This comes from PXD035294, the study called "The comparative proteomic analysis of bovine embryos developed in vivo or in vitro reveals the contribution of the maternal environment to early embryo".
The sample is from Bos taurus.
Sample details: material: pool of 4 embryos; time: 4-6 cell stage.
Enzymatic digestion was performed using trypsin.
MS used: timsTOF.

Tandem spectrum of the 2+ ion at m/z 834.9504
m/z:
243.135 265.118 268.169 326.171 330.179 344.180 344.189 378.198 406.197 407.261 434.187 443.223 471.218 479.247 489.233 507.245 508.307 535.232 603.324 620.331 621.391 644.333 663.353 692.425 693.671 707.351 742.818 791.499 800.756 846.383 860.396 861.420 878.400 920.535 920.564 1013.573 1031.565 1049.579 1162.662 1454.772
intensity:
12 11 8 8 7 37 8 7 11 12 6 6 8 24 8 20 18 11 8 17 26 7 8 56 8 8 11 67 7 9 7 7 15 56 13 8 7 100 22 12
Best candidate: YQLSKDGQQLTLFK
Reliability: very likely
PTMs: none; Formula: C76H121N19O23; Calculated mass: 1667.8883 Da; Precursor error: -1.2 ppm; Matched intensity: 10%; Bond coverage: 4 of 13; Protein match: Mitochondrial glutamate carrier 1 (SLC25A22, Q08DK4); Protein positions: 92-105; Species: Bos taurus
Fragment ions:
ion	m/z
y3	407.261
y4	508.307
y5	621.391
b5	620.331